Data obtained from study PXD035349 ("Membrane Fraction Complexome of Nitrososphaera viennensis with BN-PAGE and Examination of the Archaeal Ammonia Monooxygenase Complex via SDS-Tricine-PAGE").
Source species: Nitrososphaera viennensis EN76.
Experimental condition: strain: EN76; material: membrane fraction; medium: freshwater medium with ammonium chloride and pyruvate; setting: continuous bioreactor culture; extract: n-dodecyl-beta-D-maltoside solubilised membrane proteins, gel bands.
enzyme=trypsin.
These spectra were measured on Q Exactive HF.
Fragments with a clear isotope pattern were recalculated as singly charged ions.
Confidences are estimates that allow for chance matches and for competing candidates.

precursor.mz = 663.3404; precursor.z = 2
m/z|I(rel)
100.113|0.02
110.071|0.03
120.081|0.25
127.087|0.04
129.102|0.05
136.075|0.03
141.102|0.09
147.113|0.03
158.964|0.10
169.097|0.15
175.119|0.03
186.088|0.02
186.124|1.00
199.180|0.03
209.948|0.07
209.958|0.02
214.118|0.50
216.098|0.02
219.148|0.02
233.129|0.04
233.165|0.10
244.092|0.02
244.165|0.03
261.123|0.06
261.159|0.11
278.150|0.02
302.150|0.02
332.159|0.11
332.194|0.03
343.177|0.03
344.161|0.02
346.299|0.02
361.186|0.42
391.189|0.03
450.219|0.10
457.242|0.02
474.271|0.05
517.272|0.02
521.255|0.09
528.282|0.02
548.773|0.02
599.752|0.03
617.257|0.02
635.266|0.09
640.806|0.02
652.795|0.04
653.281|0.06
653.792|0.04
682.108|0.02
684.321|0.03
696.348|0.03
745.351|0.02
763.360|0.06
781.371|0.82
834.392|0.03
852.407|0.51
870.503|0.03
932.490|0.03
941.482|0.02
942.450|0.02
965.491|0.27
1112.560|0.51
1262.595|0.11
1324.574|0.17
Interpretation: NVFLAPYASTDK, probability 99%
Mods: none; Chemical formula: C61H92N14O19; Error: -0.1 ppm; Matched intensity: 82%; Protein: histidine kinase (NVIE_001040, A0A060HFY7); Species: Nitrososphaera viennensis; Order taken from the database: N1-V2, S9-D11
Peak annotations: [(120.081, "immonium F"), (129.102, "y1-H2O+"), (136.075, "immonium Y"), (141.102, "AP-CO internal"), (147.113, "y1+"), (169.097, "AP internal"), (186.124, "a2+"), (214.118, "b2+"), (233.129, "PY-CO internal"), (233.165, "FL-CO internal"), (261.123, "PY internal"), (261.159, "FL internal"), (332.159, "APY internal"), (332.194, "FLA internal"), (343.177, "b3-H2O+"), (344.161, "b3-NH3+"), (361.186, "b3+"), (391.189, "y7++"), (450.219, "y4+"), (457.242, "b4-NH3+"), (474.271, "b4+"), (521.255, "y5+"), (528.282, "b5-NH3+"), (635.266, "PYASTD internal"), (684.321, "y6+"), (763.360, "y7-H2O+"), (781.371, "y7+"), (834.392, "y8-H2O+"), (852.407, "y8+"), (965.491, "y9+"), (1112.560, "y10+")]